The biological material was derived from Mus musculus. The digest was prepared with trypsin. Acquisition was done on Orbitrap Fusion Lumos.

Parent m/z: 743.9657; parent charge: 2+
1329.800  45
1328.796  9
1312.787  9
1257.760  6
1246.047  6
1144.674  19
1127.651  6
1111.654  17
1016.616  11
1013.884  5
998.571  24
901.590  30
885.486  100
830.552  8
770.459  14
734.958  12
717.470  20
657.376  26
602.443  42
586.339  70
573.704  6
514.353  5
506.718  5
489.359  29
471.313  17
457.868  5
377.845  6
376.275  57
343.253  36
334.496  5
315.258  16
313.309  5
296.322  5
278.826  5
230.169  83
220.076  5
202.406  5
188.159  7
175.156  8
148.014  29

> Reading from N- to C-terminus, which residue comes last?
It is lysine (K).

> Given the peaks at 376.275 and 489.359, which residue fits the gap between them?
The two peaks differ by 113.084; this matches leucine or isoleucine (L/I), residue mass 113.084.

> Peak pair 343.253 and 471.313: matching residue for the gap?
Measured gap 128.060 versus residue mass 128.059: a match to glutamine (Q).

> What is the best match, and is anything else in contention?
  [+229.1629]-LQDAIN[+0.9840]ILK[+229.1629] (prob. 99%)

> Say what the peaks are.
376.275 y1 | 489.359 y2 | 602.443 y3 | 717.470 y4 | 830.552 y5 | 901.590 y6 | 1016.616 y7 | 1144.674 y8 | 343.253 b1 | 471.313 b2 | 586.339 b3 | 657.376 b4 | 770.459 b5 | 885.486 b6 | 998.571 b7 | 1111.654 b8 | 1127.651 y8-NH3 | 315.258 a1 | 734.958 p-H2O++ | 230.169 tag ion

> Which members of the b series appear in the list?
b1, b2, b3, b4, b5, b6, b7 and b8.

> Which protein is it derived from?
Leucine-rich PPR motif-containing protein, mitochondrial (Lrpprc, Q6PB66), residues 763 to 771.

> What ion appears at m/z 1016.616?
m/z 1016.616 corresponds to y7, i.e. the last 7 residues (DAINILK), charge 1+.

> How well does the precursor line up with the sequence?
The theoretical value, m/z 743.9659, yields a relative error of -0.3 ppm.